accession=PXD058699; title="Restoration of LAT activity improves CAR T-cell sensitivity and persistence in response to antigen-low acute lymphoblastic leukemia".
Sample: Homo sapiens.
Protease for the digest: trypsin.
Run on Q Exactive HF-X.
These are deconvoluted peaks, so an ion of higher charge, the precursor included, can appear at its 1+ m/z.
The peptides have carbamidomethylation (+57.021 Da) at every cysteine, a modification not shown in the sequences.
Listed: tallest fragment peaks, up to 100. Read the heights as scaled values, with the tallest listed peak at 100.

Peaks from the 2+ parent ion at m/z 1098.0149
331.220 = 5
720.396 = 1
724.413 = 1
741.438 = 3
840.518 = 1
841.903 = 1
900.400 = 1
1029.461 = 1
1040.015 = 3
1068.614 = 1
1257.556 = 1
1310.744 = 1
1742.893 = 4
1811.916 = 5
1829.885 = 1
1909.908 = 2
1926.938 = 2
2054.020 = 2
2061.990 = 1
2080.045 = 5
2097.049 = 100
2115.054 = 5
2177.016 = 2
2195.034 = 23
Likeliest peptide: AVDS(+79.97)SSEEIEVEVPVVDRR
Confidence in the match: 80%
Other possibilities: AVDSS(+79.97)SEEIEVEVPVVDRR (10%); AVDSSS(+79.97)EEIEVEVPVVDRR (5%)
Protein match: Soluble lamin-associated protein of 75 kDa (FAM169A, Q9Y6X4) | Protein's organism: Homo sapiens | Neutral mass: 2194.015 Da
Ions assigned (best match):
331.22 → y2
720.40 → y12^2+
724.41 → y6-NH3
741.44 → y6
900.40 → b9-H3PO4
1068.61 → y9
1257.56 → b12-H3PO4
1310.74 → y11
1742.89 → y15
1811.92 → y16-H3PO4
1909.91 → y16
1926.94 → y17-H3PO4
2195.03 → p